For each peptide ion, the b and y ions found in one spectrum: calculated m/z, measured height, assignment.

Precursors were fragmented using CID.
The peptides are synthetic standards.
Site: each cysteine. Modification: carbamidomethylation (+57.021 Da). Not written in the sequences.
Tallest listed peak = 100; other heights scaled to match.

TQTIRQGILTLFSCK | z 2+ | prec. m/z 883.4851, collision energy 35
- 307.143 | 20 y(2)
- 331.161 | 3 b(3)
- 393.217 | 2 b(7) 2+
- 394.175 | 50 y(3)
- 444.245 | 3 b(4)
- 449.759 | 3 b(8) 2+
- 491.276 | 3 y(8) 2+
- 506.301 | 4 b(9) 2+
- 541.244 | 61 y(4)
- 556.825 | 11 b(10) 2+
- 583.816 | 2 y(10) 2+
- 600.346 | 22 b(5)
- 613.367 | 6 b(11) 2+
- 654.328 | 42 y(5)
- 661.866 | 11 y(11) 2+
- 718.408 | 16 y(12) 2+
- 728.405 | 15 b(6)
- 730.417 | 7 b(13) 2+
- 755.376 | 64 y(6)
- 768.932 | 30 y(13) 2+
- 785.426 | 16 b(7)
- 810.432 | 11 b(14) 2+
- 832.961 | 9 y(14) 2+
- 868.460 | 59 y(7)
- 898.510 | 50 b(8)
- 981.544 | 10 y(8)
- 1011.595 | 80 b(9)
- 1038.565 | 20 y(9)
- 1112.642 | 62 b(10)
- 1166.624 | 12 y(10)
- 1225.726 | 96 b(11)
- 1322.725 | 10 y(11)
- 1372.795 | 100 b(12)
- 1435.809 | 3 y(12)
- 1459.827 | 37 b(13)
- 1536.857 | 8 y(13)
- 1619.857 | 15 b(14)

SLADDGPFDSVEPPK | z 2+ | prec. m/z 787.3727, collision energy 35
- 244.166 | 6 y(2)
- 272.160 | 4 b(3)
- 341.218 | 91 y(3)
- 387.187 | 6 b(4)
- 470.261 | 15 y(4)
- 502.214 | 16 b(5)
- 508.258 | 2 y(9) 2+
- 536.769 | 2 y(10) 2+
- 559.236 | 6 b(6)
- 569.329 | 3 y(5)
- 594.283 | 4 y(11) 2+
- 651.796 | 5 y(12) 2+
- 656.361 | 18 y(6)
- 687.315 | 60 y(13) 2+
- 743.857 | 4 y(14) 2+
- 771.388 | 14 y(7)
- 803.357 | 3 b(8)
- 918.457 | 13 y(8)
- 1005.416 | 2 b(10)
- 1015.509 | 47 y(9)
- 1072.531 | 67 y(10)
- 1104.484 | 11 b(11)
- 1187.558 | 29 y(11)
- 1233.527 | 100 b(12)
- 1302.585 | 27 y(12)
- 1330.580 | 2 b(13)
- 1373.622 | 17 y(13)

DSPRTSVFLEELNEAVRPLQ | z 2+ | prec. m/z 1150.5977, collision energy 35
- 683.420 | 4 y(6)
- 926.505 | 1 y(8)
- 972.495 | 5 b(17) 2+
- 1001.042 | 3 y(17) 2+
- 1039.589 | 4 y(9)
- 1049.568 | 6 y(18) 2+
- 1077.563 | 7 b(19) 2+
- 1093.084 | 100 y(19) 2+
- 1132.563 | 4 b(10)
- 1168.632 | 3 y(10)
- 1261.606 | 2 b(11)
- 1297.675 | 2 y(11)
- 1410.759 | 2 y(12)
- 1557.827 | 2 y(13)
- 1617.776 | 2 b(14)
- 1844.975 | 1 y(16)

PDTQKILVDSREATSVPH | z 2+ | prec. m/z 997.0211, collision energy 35
- 352.198 | 2 y(3)
- 439.230 | 3 y(4)
- 442.193 | 5 b(4)
- 540.278 | 3 y(5)
- 570.288 | 6 b(5)
- 611.315 | 2 y(6)
- 683.372 | 12 b(6)
- 727.386 | 4 b(13) 2+
- 740.357 | 3 y(7)
- 776.428 | 3 y(14) 2+
- 777.910 | 6 b(14) 2+
- 796.456 | 15 b(7)
- 821.426 | 12 b(15) 2+
- 870.960 | 100 b(16) 2+
- 890.981 | 56 y(16) 2+
- 895.525 | 24 b(8)
- 896.458 | 12 y(8)
- 919.486 | 46 b(17) 2+
- 948.495 | 12 y(17) 2+
- 983.490 | 31 y(9)

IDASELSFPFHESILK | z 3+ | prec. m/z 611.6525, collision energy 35
- 187.144 | 3 y(3) 2+
- 229.118 | 9 b(2)
- 300.155 | 7 b(3)
- 387.187 | 2 b(4)
- 437.245 | 1 y(7) 2+
- 460.313 | 2 y(4)
- 485.771 | 7 y(8) 2+
- 516.230 | 8 b(5)
- 559.306 | 16 y(9) 2+
- 589.356 | 7 y(5)
- 602.822 | 43 y(10) 2+
- 629.314 | 3 b(6)
- 659.364 | 19 y(11) 2+
- 687.322 | 1 b(12) 2+
- 716.346 | 3 b(7)
- 723.885 | 23 y(12) 2+
- 726.414 | 1 y(6)
- 730.838 | 5 b(13) 2+
- 767.401 | 31 y(13) 2+
- 787.380 | 6 b(14) 2+
- 802.920 | 100 y(14) 2+
- 860.433 | 47 y(15) 2+
- 960.467 | 2 b(9)
- 970.536 | 4 y(8)

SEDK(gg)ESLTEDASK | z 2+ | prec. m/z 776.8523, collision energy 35
- 234.145 | 3 y(2)
- 305.182 | 13 y(3)
- 332.109 | 3 b(3)
- 382.195 | 1 y(7) 2+
- 420.209 | 20 y(4)
- 549.251 | 22 y(5)
- 574.247 | 19 b(4)
- 611.302 | 30 y(10) 2+
- 650.299 | 66 y(6)
- 660.284 | 14 b(11) 2+
- 668.815 | 74 y(11) 2+
- 703.289 | 32 b(5)
- 703.799 | 7 b(12) 2+
- 733.336 | 2 y(12) 2+
- 763.383 | 21 y(7)
- 790.321 | 4 b(6)
- 850.415 | 100 y(8)
- 903.405 | 24 b(7)
- 979.458 | 66 y(9)
- 1004.453 | 9 b(8)
- 1133.496 | 8 b(9)
- 1221.596 | 6 y(10)
- 1248.523 | 9 b(10)
- 1319.560 | 10 b(11)
- 1336.623 | 6 y(11)
- 1406.592 | 6 b(12)

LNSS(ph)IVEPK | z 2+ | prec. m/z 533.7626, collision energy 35
- 228.134 | 45 b(2)
- 244.166 | 100 y(2)
- 293.184 | 6 y(5) 2+
- 315.166 | 26 b(3)
- 373.208 | 80 y(3)
- 376.683 | 16 y(6) 2+
- 420.199 | 27 y(7) 2+
- 472.277 | 77 y(4)
- 477.221 | 75 y(8) 2+
- 482.165 | 29 b(4)
- 585.361 | 20 y(5)
- 595.249 | 14 b(5)
- 694.317 | 26 b(6)
- 752.359 | 22 y(6)
- 823.360 | 50 b(7)
- 839.391 | 75 y(7)
- 920.412 | 41 b(8)
- 953.434 | 15 y(8)

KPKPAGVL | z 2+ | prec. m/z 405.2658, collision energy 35
- 132.102 | 10 y(1)
- 226.155 | 17 b(2)
- 231.170 | 2 y(2)
- 339.719 | 100 b(7) 2+
- 341.218 | 10 y(7) 2+
- 354.250 | 5 b(3)
- 359.229 | 2 y(4)
- 456.282 | 7 y(5)
- 522.340 | 4 b(5)
- 579.361 | 4 b(6)
- 584.377 | 11 y(6)
- 678.430 | 29 b(7)
- 681.429 | 53 y(7)